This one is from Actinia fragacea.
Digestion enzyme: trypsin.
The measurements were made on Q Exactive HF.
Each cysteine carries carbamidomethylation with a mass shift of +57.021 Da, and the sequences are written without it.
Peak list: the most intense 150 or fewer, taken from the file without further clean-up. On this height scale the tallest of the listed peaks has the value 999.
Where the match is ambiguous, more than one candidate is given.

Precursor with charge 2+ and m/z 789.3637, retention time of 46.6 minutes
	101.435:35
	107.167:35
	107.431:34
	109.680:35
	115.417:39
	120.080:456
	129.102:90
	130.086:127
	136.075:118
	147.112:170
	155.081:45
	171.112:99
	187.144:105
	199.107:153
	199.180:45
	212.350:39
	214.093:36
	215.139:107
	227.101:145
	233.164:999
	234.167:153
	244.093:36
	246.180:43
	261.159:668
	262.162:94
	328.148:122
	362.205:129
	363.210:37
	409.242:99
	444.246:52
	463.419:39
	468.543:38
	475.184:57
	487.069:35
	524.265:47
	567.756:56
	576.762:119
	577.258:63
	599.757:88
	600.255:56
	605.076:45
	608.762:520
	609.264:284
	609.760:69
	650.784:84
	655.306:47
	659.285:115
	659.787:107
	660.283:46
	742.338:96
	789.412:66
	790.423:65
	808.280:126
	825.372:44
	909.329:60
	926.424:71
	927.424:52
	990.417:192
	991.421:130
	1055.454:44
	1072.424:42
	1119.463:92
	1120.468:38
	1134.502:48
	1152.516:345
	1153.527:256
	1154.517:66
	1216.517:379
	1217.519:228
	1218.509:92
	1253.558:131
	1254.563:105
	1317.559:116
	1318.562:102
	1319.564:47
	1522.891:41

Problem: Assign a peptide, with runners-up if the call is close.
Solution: FITPETM[Oxidation]SMDYVK
Conf.: confident

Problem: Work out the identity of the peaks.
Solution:
120.080	imm(F)
129.102	y1-18
130.086	y1-17
136.075	imm(Y)
147.112	y1
171.112	internal TP-28
187.144	internal IT-28
199.107	internal TP
215.139	internal IT
227.101	internal PE
233.164	a2
234.167	a2 isotope
246.180	y2
261.159	b2
262.162	b2 isotope
328.148	internal TPE
362.205	b3
363.210	b3 isotope
409.242	y3
475.184	internal PETM[Oxidation]
524.265	y4
576.762	y10-64^2+
577.258	y10-64^2+ isotope
599.757	y10-18^2+
600.255	y10-18^2+ isotope
608.762	y10^2+
609.264	y10^2+ isotope
609.760	y10^2+ 2nd isotope
655.306	y5
659.285	y11^2+
659.787	y11^2+ isotope
660.283	y11^2+ 2nd isotope
742.338	y6
825.372	y7-64
926.424	y8-64
927.424	y8-64 isotope
990.417	y8
991.421	y8 isotope
1119.463	y9
1120.468	y9 isotope
1152.516	y10-64
1153.527	y10-64 isotope
1216.517	y10
1217.519	y10 isotope
1253.558	y11-64
1254.563	y11-64 isotope
1317.559	y11
1318.562	y11 isotope
1319.564	y11 2nd isotope

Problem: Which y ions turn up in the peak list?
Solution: y1, y2, y3, y4, y5, y6, y8, y9, y10 and y11.

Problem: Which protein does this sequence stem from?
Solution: Uncharacterized protein LOC116290938 (LOC116290938, A0A6P8HMQ5, Actinia tenebrosa), residues 562 to 574; the same sequence is also encoded elsewhere (other genes: 1).

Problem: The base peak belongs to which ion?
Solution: The signal at m/z 233.164 corresponds to a2, namely the first 2 residues (FI), charge 1+, minus CO.

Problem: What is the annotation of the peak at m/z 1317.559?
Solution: Identity of m/z 1317.559: y11 - the last 11 residues (TPETMSMDYVK), charge 1+.